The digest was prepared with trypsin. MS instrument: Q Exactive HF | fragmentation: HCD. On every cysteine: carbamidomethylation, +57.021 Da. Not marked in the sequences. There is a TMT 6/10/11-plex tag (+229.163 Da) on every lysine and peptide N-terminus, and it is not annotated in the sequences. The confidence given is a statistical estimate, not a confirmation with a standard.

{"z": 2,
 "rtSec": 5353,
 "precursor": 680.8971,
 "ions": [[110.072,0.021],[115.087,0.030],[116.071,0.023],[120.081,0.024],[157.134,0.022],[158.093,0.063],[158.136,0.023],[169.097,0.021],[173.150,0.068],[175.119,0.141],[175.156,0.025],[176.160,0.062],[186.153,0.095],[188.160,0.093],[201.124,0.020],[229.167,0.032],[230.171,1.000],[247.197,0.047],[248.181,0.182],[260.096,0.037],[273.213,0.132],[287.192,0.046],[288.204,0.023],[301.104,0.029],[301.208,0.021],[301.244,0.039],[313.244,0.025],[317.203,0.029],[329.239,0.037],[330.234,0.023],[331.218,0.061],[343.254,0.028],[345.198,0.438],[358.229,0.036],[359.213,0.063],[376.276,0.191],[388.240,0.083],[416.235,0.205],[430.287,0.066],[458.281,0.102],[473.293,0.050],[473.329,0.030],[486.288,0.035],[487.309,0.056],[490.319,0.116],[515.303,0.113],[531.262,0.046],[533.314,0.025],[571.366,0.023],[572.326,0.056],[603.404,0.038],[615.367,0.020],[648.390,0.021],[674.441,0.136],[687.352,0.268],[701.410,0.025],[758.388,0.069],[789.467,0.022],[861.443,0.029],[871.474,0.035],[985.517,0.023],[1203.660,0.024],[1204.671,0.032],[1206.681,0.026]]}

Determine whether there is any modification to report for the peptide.
No reportable modification.

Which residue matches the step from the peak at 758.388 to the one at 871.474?
A residue mass of 113.084, that of leucine or isoleucine (L/I), matches the observed gap of 113.086.

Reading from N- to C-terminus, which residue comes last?
Lysine [K].

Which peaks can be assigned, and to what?
y1 +K (376.276); y2 +N (490.319); y3 +I (603.404); y4 +A (674.441); y5 +D (789.467); b1 +D (345.198); b2 +L (458.281); b3 +N (572.326); b4 +D (687.352); b5 +A (758.388); b6 +I (871.474); b7 +N (985.517); y2-NH3 (473.293); a1 (317.203); a2 (430.287); tag ion (230.171)

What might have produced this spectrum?
DLNDAINK [0.99]

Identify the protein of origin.
Pre-mRNA-splicing factor ISY1 (EMIHUDRAFT_46228, R1DQF7), residues 73 to 80.

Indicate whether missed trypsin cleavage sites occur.
None present.

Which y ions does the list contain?
y1, y2, y3, y4 and y5.